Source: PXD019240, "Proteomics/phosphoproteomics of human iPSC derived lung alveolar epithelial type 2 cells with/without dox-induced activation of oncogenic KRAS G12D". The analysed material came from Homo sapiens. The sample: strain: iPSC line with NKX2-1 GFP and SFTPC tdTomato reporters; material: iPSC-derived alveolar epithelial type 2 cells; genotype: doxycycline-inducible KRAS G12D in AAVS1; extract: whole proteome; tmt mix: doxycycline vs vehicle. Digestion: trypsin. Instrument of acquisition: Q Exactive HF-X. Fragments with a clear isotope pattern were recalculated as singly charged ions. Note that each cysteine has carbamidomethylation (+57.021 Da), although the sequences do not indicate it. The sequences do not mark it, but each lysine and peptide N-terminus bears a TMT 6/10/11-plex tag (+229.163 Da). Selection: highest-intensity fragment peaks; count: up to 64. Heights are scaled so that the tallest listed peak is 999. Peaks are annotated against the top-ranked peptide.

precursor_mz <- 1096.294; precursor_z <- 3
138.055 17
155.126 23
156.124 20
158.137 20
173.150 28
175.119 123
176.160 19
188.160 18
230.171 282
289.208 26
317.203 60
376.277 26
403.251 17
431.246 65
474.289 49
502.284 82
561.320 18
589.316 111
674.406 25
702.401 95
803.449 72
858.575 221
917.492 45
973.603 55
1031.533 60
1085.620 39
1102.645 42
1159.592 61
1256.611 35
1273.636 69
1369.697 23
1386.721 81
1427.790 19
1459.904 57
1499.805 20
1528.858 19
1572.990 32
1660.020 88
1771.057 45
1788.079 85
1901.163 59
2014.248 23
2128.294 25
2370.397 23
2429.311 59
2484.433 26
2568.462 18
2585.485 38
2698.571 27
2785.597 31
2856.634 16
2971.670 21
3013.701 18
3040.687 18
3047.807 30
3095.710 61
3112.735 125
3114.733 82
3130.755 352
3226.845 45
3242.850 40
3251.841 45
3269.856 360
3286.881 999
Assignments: 175.12: y1, 230.17: whole tag, 289.21: a1, 317.20: b1, 403.25: a2, 431.25: b2, 474.29: a3, 502.28: b3, 561.32: a4, 589.32: b4, 674.41: a5, 702.40: b5, 803.45: b6, 858.58: y5, 917.49: b7, 973.60: y6, 1031.53: b8, 1085.62: y7-NH3, 1102.65: y7, 1159.59: b9, 1256.61: b10-NH3, 1273.64: b10, 1369.70: b11-NH3, 1386.72: b11, 1459.90: y8, 1499.81: b12, 1572.99: y9, 1660.02: y10, 1771.06: y11-NH3, 1788.08: y11, 1901.16: y12, 2014.25: y13, 2128.29: y14, 2370.40: y16, 2429.31: b18, 2484.43: y17, 2568.46: y18-NH3, 2585.49: y18, 2698.57: y19, 2785.60: y20, 2856.63: y21, 3013.70: b21, 3286.88: prec
Ranked matches:
  SNASLTNNQNLIQSLKEDLNKVR | 99%
Modifications: only the fixed ones
Monoisotopic mass: 3285.8613 Da
Backbone bonds with an ion: 20 of 22
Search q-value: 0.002
Source protein: Nucleoprotein TPR (TPR, P12270)